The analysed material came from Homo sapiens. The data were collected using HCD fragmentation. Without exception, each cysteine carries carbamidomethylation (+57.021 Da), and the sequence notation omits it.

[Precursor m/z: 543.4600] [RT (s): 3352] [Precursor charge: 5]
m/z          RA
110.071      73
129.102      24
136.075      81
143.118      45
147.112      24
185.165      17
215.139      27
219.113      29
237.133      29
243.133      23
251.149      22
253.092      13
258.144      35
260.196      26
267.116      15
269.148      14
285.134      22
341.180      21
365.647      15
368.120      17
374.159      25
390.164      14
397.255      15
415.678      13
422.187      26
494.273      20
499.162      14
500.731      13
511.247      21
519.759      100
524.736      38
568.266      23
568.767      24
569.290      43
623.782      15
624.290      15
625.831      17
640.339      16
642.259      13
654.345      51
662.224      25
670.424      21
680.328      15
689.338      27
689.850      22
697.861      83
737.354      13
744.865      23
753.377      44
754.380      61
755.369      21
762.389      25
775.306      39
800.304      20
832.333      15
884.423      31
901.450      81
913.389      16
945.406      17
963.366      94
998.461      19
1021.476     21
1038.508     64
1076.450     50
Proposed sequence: YMDHDLMGLLESGLVHFNENHIK as its M+1 isotope
Probability correct: 90%
Mods: none
Chemical formula: C120H182N32O36S2
Backbone bonds with an ion: 16 of 22
Protein match: Cyclin-dependent kinase 13 (CDK13, Q14004)
Measured neutral mass: 2712.264 Da (M+1 peak)
Matched peaks:
147.112,y1
260.196,y2
397.255,y3
640.339,y5
754.380,y6
901.450,y7
1038.508,y8
519.759,y8^2+
569.290,y9^2+
625.831,y10^2+
654.345,y11^2+
697.861,y12^2+
762.389,y13^2+
662.224,b5
775.306,b6
963.366,b8
1076.450,b9
129.102,y1-H2O
494.273,y4-NH3
737.354,y6-NH3
884.423,y7-NH3
1021.476,y8-NH3
511.247,y8-NH3^2+
753.377,y13-H2O^2+
267.116,a2
215.139,int. LE-CO
237.133,int. VH
243.133,int. LE
251.149,int. HI
253.092,int. DH
258.144,int. SGL
285.134,int. HF
368.120,int. DHD
499.162,int. MDHD
110.071,imm(H)
136.075,imm(Y)